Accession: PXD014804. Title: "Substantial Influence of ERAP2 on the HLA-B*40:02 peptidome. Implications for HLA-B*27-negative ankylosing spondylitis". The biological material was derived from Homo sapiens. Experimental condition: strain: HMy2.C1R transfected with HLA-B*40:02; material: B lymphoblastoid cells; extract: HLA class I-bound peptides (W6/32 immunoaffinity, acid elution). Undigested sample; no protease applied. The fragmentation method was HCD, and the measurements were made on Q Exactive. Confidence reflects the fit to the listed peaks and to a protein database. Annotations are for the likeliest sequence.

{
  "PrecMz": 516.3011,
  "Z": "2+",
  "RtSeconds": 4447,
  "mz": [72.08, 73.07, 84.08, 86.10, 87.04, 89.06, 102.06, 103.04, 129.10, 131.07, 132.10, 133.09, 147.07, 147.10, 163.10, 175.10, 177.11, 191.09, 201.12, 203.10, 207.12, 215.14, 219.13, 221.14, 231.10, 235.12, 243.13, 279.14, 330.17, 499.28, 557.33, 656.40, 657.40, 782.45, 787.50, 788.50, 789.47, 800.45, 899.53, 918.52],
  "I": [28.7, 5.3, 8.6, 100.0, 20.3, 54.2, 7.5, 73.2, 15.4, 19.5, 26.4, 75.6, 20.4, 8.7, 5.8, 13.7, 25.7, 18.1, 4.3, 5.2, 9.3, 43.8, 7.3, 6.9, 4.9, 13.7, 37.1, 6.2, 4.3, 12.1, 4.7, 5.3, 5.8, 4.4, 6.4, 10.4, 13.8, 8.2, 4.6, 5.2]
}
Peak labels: y1 at 132.10, y2 at 219.13, y7 at 789.47, y8 at 918.52, b2 at 243.13, y2-H2O at 201.12, y5-H2O at 557.33, a2 at 215.14, internal LTD at 330.17, imm(K-NH3) at 84.08, imm(L/I) at 86.10, imm(E) at 102.06
Peptide call: LELTDLKSI (80%) / something else (20%)
Neutral mass: 1030.588 Da